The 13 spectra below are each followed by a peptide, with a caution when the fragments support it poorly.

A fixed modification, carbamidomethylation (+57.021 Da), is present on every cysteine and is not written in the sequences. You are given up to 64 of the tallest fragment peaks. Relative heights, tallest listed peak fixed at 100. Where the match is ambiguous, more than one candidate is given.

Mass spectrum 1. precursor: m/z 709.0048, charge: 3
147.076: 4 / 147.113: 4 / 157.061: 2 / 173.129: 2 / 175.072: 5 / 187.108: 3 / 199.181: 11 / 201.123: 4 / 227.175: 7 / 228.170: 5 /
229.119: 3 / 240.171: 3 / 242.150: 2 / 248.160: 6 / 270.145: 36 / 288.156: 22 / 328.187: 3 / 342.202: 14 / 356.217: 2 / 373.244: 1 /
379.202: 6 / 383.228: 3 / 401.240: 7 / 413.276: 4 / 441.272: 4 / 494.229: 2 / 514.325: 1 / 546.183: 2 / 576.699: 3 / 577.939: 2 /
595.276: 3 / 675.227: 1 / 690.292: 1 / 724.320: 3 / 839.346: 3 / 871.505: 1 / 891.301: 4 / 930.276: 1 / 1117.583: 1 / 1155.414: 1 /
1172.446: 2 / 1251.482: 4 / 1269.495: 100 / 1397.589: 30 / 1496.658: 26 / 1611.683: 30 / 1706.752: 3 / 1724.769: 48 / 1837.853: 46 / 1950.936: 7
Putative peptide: SSILLDVKPW[Dioxidation]DDETDMTK
P(correct): 0.90
Alternative assignments: nothing close
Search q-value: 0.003
Observed mass: 2123.993 Da
Fragment assignments:
y1: 147.113
y2: 248.160
y3: 379.202
y4: 494.229
y5: 595.276
y6: 724.320
y7: 839.346
y9: 1172.446
y10: 1269.495
y11: 1397.589
y12: 1496.658
y13: 1611.683
y14: 1724.769
y15: 1837.853
y16: 1950.936
b2: 175.072
b3: 288.156
b4: 401.240
b5: 514.325
y9-NH3: 1155.414
y10-H2O: 1251.482
y11-H2O(2+): 690.292
y14-H2O: 1706.752
b2-H2O: 157.061
b3-H2O: 270.145
b4-H2O: 383.228
a2: 147.076
a4: 373.244
internal SI-CO: 173.129
internal IL-CO: 199.181
internal SI: 201.123
internal IL: 227.175
internal VK: 228.170
internal LD: 229.119
internal LDV: 328.187
internal LLD: 342.202
internal LLDV: 441.272
internal PW[Dioxidation]DD: 546.183
internal PW[Dioxidation]DDE: 675.227

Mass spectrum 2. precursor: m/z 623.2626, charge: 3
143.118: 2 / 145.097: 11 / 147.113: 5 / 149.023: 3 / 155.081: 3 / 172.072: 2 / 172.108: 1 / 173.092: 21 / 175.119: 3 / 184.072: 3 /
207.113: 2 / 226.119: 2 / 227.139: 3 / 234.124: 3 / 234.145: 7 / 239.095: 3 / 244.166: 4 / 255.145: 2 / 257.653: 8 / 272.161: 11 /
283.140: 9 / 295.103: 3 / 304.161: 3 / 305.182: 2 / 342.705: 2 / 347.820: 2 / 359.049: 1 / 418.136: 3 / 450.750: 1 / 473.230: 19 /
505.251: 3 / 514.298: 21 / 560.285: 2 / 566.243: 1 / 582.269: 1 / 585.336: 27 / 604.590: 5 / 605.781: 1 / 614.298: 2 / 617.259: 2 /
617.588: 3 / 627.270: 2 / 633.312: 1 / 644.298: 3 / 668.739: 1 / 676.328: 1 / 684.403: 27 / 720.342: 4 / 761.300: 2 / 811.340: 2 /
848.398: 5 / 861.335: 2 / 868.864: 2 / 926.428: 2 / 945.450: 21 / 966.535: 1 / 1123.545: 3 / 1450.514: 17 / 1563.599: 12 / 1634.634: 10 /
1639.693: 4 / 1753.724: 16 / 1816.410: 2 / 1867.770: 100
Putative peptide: GGGGGGGGPGGEQETQELASK + a calcium ion in place of two protons (+37.947 Da) (site open)
P(correct): 0.40
Alternative assignments: nothing close
Observed mass: 1866.766 Da
Fragment assignments:
y1: 147.113
y2: 234.145
y3: 305.182
y17: 1639.693
y18(3+): 566.243
y19: 1753.724
b3: 172.072
b17: 1450.514
b18: 1563.599
b19: 1634.634
y17-H2O(2+): 811.340
parent-H2O(3+): 617.259
parent-NH3(3+): 617.588
parent: 1867.770

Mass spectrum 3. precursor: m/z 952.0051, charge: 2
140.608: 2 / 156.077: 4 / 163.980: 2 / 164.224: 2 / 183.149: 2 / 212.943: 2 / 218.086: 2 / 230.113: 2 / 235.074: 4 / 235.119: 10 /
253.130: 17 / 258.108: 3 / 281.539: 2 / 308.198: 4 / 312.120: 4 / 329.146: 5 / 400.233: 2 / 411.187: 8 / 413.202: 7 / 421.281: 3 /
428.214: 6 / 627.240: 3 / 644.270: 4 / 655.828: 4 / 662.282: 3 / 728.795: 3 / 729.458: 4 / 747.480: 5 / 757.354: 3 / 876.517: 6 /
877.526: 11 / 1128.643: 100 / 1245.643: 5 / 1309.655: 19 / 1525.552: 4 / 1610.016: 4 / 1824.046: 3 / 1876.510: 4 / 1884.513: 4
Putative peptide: QEAVSM[Oxidation]IPPLLLNVEPH
P(correct): 0.90
Alternative assignments: nothing close
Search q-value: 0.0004
Observed mass: 1901.996 Da
Fragment assignments:
y1: 156.077
y2: 253.130
y10: 1128.643
b2: 258.108
b3: 329.146
b4: 428.214
b6: 662.282
y2-H2O: 235.119
b3-NH3: 312.120
b4-NH3: 411.187
b6-H2O: 644.270
b7-H2O: 757.354
a2: 230.113
internal SM[Oxidation]: 235.074
internal IPP: 308.198
internal IPPL: 421.281

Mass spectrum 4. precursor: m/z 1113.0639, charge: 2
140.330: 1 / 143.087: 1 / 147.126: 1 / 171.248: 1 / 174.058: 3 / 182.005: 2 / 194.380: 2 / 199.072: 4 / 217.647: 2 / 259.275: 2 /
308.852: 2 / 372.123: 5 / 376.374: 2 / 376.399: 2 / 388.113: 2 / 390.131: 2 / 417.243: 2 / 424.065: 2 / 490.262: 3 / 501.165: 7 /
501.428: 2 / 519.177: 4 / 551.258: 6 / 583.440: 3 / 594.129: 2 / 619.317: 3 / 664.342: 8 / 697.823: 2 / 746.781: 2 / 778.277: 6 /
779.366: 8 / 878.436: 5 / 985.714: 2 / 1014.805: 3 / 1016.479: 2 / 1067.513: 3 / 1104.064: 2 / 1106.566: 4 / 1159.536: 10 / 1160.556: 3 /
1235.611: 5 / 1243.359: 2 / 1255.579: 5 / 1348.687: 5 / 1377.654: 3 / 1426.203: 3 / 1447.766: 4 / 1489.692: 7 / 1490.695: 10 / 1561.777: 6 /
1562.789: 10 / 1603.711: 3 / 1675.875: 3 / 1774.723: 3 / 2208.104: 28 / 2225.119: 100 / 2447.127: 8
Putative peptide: LGEHNINVLEGNE[Methyl]QFIDAAK
P(correct): 0.20
Alternative assignments: LGEHNINVLEGNEQFID[Methyl]AAK (confidence 0.15)
Localization is not certain.
Observed mass: 2224.113 Da
Fragment assignments (first sequence):
y10: 1106.566
y11: 1235.611
y12: 1348.687
y13: 1447.766
b5: 551.258
b6: 664.342
b14: 1561.777
parent-H2O(2+): 1104.064
b14 isotope: 1562.789

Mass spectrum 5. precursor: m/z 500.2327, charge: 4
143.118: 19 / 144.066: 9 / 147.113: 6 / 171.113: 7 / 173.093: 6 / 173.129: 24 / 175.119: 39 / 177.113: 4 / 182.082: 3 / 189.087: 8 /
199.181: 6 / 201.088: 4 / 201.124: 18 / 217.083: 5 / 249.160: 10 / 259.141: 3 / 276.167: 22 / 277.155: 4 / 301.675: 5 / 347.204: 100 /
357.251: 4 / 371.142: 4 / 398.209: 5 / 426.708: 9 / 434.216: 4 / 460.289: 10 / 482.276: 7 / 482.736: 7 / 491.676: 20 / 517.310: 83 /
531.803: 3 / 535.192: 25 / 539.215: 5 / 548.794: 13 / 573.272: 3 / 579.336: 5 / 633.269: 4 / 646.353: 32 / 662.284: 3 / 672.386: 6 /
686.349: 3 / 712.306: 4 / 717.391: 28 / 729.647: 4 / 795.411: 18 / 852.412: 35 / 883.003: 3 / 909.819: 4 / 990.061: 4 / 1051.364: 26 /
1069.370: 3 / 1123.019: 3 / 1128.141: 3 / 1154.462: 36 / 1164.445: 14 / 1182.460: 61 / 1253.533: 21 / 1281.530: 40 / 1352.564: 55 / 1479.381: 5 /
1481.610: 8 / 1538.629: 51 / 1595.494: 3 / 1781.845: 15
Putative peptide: DTNGENIAESLVAEGLATR and a calcium ion in place of two protons (+37.947 Da), position not fixed by the fragments
P(correct): 0.90
Alternative assignments: nothing close
Observed mass: 1996.902 Da
Fragment assignments:
y1: 175.119
y2: 276.167
y3: 347.204
y4: 460.289
y5: 517.310
y6: 646.353
y7: 717.391
y17: 1781.845
b2: 217.083
b10: 1069.370
b11: 1182.460
b12: 1281.530
b13: 1352.564
b14: 1481.610
b15: 1538.629
y2-NH3: 259.141
b10-H2O: 1051.364
b11-H2O: 1164.445
a2: 189.087
a11: 1154.462
a12: 1253.533
internal VA-CO: 143.118
internal VA: 171.113
internal AT: 173.093
internal SL-CO: 173.129
internal AE: 201.088
internal SL: 201.124

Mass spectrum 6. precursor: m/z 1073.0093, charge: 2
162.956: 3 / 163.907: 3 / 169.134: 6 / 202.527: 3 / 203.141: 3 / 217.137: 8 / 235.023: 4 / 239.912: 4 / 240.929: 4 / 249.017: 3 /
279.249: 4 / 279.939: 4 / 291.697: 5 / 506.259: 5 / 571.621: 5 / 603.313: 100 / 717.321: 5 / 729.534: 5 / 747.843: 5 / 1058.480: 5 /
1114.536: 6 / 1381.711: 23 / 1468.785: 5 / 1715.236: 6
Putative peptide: LMTSEDSPIIEYYPPDFK
P(correct): 0.60
Alternative assignments: nothing close
Observed mass: 2144.004 Da
Fragment assignments:
y4: 506.259
y5: 603.313
y8: 1058.480
y11: 1381.711
a2: 217.137

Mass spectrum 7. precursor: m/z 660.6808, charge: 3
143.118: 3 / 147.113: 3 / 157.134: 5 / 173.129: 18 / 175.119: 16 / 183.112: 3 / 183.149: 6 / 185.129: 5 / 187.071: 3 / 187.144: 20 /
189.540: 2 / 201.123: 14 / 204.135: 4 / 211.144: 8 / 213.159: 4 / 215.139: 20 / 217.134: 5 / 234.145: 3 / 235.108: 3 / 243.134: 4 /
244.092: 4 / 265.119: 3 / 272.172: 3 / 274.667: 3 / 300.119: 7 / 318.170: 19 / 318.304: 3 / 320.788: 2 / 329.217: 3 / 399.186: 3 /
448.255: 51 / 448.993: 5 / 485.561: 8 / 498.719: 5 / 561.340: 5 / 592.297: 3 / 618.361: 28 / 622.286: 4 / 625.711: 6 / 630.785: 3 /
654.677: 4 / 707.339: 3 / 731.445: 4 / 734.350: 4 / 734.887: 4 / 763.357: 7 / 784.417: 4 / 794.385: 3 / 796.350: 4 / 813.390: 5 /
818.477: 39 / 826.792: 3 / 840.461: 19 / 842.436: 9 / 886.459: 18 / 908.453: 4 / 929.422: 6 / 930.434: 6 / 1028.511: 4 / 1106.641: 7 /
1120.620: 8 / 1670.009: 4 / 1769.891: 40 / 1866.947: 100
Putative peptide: LPSDVTEGEVISLGLPFGK + a sodium ion in place of a proton (+21.982 Da) (site open)
P(correct): 0.90
Alternative assignments: nothing close
Observed mass: 1979.021 Da
Fragment assignments:
y1: 147.113
y2: 204.135
y4: 448.255
y5: 561.340
y6: 618.361
y7: 731.445
y8: 818.477
y14(2+): 734.887
y15(2+): 784.417
y17: 1769.891
y18: 1866.947
b2: 211.144
a2: 183.149
parent-H2O(3+): 654.677
internal VT-CO: 173.129
internal VT-H2O: 183.112
internal GE: 187.071
internal VT: 201.123
internal VI: 213.159
internal PSD: 300.119
internal PSDV: 399.186

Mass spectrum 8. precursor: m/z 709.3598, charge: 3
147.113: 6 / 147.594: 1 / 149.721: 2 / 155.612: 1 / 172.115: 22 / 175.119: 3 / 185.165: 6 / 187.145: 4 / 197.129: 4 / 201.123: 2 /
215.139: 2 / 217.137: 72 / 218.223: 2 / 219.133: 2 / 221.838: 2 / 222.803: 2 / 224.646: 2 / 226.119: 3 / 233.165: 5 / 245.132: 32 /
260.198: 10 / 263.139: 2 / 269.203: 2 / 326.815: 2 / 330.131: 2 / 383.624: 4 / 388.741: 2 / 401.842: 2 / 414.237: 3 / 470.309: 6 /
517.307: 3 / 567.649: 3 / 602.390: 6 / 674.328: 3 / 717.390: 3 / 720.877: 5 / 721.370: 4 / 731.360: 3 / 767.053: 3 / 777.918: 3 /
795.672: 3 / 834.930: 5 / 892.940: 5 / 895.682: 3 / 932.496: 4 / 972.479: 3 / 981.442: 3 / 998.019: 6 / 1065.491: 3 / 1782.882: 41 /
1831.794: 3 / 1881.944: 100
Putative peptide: MLVDDIGDVTITNDGATILK with a sodium ion in place of a proton (+21.982 Da) (unlocalised)
P(correct): 0.40
Alternative assignments: nothing close
Observed mass: 2125.058 Da
Fragment assignments:
y1: 147.113
y2: 260.198
y3(2+): 187.145
y6: 602.390
y17: 1782.882
y18: 1881.944
y19(2+): 998.019
b2: 245.132
a2: 217.137
internal TI-H2O: 197.129
internal VT: 201.123
internal TI: 215.139

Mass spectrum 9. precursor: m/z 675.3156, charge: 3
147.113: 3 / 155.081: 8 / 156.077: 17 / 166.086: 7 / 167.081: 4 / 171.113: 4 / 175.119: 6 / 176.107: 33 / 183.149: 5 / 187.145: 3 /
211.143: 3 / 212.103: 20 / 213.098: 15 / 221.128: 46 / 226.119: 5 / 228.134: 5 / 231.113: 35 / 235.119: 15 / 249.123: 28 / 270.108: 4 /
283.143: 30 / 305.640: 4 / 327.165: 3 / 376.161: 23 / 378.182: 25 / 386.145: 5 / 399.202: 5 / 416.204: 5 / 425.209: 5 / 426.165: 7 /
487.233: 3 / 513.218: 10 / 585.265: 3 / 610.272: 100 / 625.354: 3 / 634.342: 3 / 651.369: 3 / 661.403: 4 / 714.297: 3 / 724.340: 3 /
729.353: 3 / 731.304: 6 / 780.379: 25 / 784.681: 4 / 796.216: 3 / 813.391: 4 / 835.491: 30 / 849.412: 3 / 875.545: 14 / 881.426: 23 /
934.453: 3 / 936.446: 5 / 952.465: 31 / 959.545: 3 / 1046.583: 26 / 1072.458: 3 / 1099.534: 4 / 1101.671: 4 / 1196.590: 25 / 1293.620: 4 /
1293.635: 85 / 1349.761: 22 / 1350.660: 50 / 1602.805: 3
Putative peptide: FTFYDGPPFATGLPHYGH
P(correct): 0.99
Alternative assignments: nothing close
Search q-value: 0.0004
Observed mass: 2022.925 Da
Fragment assignments:
y1: 156.077
y2: 213.098
y3: 376.161
y4: 513.218
y5: 610.272
y5(2+): 305.640
y7: 780.379
y8: 881.426
y9: 952.465
y10: 1099.534
y11: 1196.590
y12: 1293.635
y13: 1350.660
b2: 249.123
b6: 731.304
y9-H2O: 934.453
y14-H2O(2+): 724.340
b2-H2O: 231.113
b3-H2O: 378.182
a2: 221.128
internal GP: 155.081
internal GL: 171.113
internal LP-CO: 183.149
internal LP: 211.143
internal PH: 235.119
internal DGP: 270.108
internal GPPF: 399.202
internal FYD: 426.165

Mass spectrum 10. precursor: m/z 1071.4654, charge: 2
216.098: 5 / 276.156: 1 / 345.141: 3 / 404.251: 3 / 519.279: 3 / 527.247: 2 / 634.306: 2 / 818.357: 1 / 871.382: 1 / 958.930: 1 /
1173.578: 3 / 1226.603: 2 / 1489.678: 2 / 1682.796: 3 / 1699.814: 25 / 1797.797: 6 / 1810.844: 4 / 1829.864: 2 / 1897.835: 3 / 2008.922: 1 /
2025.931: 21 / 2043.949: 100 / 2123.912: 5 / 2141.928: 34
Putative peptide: SQEPISNDQKVS[Phospho]DDDKEK
P(correct): 0.95
Alternative assignments: nothing close
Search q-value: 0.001
Observed mass: 2140.916 Da
Fragment assignments:
y2: 276.156
y3: 404.251
y4: 519.279
y5: 634.306
y15: 1797.797
b2: 216.098
b3: 345.141
b8: 871.382
b11: 1226.603
y7-H3PO4: 818.357
y10-H3PO4: 1173.578
y13-H3PO4: 1489.678
y15-H3PO4: 1699.814
b17-H3PO4: 1897.835
parent: 2141.928
internal PISND: 527.247

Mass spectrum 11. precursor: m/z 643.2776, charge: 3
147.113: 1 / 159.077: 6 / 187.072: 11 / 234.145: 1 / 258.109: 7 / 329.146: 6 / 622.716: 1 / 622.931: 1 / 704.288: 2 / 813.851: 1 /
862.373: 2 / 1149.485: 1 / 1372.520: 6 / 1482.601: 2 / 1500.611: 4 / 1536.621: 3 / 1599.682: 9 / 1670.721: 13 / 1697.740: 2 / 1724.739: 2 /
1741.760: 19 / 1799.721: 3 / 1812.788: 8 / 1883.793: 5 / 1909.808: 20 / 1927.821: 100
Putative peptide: DAAAVKPTENNEEESASK with a calcium ion in place of two protons (+37.947 Da); the site is not settled
P(correct): 0.90
Alternative assignments: nothing close
Observed mass: 1926.811 Da
Fragment assignments:
y1: 147.113
y2: 234.145
y12: 1372.520
y13: 1500.611
y14: 1599.682
y15: 1670.721
y16: 1741.760
y17: 1812.788
b2: 187.072
b3: 258.109
b4: 329.146
b11: 1149.485
b13(2+): 704.288
b14: 1536.621
y13-H2O: 1482.601
y16-NH3: 1724.739
y16-H2O(2+): 862.373
a2: 159.077
parent: 1927.821

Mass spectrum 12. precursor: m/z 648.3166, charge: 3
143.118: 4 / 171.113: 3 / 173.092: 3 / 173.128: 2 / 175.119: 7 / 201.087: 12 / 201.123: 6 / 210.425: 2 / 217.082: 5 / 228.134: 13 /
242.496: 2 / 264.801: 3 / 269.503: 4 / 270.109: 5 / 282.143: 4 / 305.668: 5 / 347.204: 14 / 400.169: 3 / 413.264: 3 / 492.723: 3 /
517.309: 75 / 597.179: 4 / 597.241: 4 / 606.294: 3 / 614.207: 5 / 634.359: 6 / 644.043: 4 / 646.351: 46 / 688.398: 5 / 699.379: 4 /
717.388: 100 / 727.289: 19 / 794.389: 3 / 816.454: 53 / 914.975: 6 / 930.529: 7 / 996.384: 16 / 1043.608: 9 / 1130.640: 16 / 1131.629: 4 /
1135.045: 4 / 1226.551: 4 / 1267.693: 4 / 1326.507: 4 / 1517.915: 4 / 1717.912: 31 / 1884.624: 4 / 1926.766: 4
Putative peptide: DTN[Ammonia-loss]GENIAESLVAEGLATR
P(correct): 0.35
Alternative assignments: DTNGEN[Ammonia-loss]IAESLVAEGLATR (confidence 0.35)
Localization is not certain.
Observed mass: 1941.928 Da
Fragment assignments (first sequence):
y1: 175.119
y3: 347.204
y5: 517.309
y6: 646.351
y7: 717.388
y8: 816.454
b2: 217.082
b6: 614.207
b7: 727.289
b12: 1226.551
y7-H2O: 699.379
b6-NH3: 597.179
b10-H2O: 996.384
internal VA-CO: 143.118
internal VA: 171.113
internal AT: 173.092
internal SL-CO: 173.128
internal AE: 201.087
internal SL: 201.123
internal NI: 228.134

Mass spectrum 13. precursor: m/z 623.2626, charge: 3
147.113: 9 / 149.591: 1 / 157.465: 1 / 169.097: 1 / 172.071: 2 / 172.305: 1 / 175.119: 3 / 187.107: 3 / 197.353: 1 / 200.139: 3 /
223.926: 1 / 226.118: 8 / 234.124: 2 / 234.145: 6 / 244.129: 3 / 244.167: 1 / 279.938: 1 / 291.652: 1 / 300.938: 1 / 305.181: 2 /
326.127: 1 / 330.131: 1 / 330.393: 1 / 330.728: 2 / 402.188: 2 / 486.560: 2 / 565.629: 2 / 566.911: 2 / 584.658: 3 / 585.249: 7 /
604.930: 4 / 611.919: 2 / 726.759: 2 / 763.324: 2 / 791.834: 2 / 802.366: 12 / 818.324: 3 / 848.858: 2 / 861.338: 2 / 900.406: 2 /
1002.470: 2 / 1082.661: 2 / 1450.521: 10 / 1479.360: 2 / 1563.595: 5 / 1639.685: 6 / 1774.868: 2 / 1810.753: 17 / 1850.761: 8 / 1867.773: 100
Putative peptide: GGGGGGGGPGGEQETQELASK with a calcium ion in place of two protons (+37.947 Da); the site is not settled
P(correct): 0.90
Alternative assignments: nothing close
Observed mass: 1866.766 Da
Fragment assignments:
y1: 147.113
y2: 234.145
y3: 305.181
y5: 585.249
y15(2+): 763.324
y16(2+): 791.834
y17: 1639.685
y18(2+): 848.858
y20: 1810.753
b3: 172.071
b17: 1450.521
b18: 1563.595
parent: 1867.773

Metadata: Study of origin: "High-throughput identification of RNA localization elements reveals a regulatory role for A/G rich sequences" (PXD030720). The sample was prepared from Mus musculus. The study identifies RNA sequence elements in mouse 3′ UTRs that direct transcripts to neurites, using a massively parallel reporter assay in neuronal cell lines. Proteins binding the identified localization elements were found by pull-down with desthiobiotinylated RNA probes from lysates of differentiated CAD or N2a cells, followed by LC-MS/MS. Digestion was done with trypsin. Instrument used: Q Exactive HF. Fragments with a clear isotope pattern were recalculated as singly charged ions.